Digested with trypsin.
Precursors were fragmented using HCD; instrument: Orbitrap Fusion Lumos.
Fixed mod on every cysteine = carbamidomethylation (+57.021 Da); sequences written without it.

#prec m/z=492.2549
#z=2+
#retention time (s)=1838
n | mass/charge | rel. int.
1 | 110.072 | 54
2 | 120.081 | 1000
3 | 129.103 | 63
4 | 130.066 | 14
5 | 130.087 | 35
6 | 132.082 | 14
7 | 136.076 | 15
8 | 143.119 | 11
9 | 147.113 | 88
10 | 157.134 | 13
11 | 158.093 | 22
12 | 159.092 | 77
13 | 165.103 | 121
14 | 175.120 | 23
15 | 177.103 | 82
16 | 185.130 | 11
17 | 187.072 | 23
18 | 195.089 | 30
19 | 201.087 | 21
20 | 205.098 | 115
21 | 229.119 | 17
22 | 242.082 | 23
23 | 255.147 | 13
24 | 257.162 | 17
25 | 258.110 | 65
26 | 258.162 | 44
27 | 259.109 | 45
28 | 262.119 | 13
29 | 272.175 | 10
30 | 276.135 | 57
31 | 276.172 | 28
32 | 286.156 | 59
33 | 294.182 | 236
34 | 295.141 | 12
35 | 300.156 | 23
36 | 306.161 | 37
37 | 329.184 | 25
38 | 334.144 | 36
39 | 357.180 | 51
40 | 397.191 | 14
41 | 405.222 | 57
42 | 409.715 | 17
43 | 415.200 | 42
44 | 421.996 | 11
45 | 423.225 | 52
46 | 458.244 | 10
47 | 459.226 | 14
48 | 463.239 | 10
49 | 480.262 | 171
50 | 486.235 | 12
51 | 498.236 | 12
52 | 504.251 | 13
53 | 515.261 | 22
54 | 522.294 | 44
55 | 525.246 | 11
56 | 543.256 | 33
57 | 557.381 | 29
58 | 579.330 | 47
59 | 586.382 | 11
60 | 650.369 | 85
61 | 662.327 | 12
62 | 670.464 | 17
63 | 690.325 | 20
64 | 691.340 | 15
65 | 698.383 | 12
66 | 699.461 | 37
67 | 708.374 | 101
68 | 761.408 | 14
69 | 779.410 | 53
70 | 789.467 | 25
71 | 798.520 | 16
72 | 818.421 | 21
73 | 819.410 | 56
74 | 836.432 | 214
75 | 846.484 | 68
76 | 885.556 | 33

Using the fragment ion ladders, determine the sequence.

The precursor's neutral mass is 982.495 Da, given m/z 492.2549 and charge 2+.

y-ion series, C-terminus onward, starting at 19.018 (water plus a proton):
y1 147.113: +128.095 = K
y2 294.182: +147.069 = F
y3 480.262: +186.080 = W
y4 579.330: +99.068 = V
y5 650.369: +71.039 = A
y6 779.410: +129.041 = E
y7 836.432: +57.022 = G
Intact peptide (MH+) less the final y ion: 147.07 = F

Reading the b ions from the N-terminus, with a proton (1.007) as the start:
b2 205.098: +204.091 = tentatively F + G, order unknown
b3 334.144: +129.046 = E
b5 504.251: +170.107 = tentatively A + V, or G + L/I, order unknown
b6 690.325: +186.074 = W
From the final b ion to the whole peptide (MH+ minus water): 275.17 = tentatively F + K, order unknown

Assigned peptide FGEAVWFK, theoretical mass 982.491 Da.

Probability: 0.95
Interpreted peaks: imm F = 120.081, y(1)-H2O = 129.103, y(1)-NH3 = 130.087, y(1) = 147.113, imm W = 159.092, a(2) = 177.103, int. GE = 187.072, int. EA = 201.087, b(2) = 205.098, int. GEA = 258.110, int. VW-CO = 258.162, y(2)-H2O = 276.172, int. VW = 286.156, y(2) = 294.182, int. EAV = 300.156, b(3) = 334.144, int. GEAV = 357.180, y(7)-H2O²⁺ = 409.715, y(3)-NH3 = 463.239, y(3) = 480.262, b(5)-H2O = 486.235, b(5) = 504.251, y(4) = 579.330, y(5) = 650.369, a(6) = 662.327, b(6) = 690.325, y(6)-H2O = 761.408, y(6) = 779.410, y(7)-H2O = 818.421, y(7)-NH3 = 819.410, y(7) = 836.432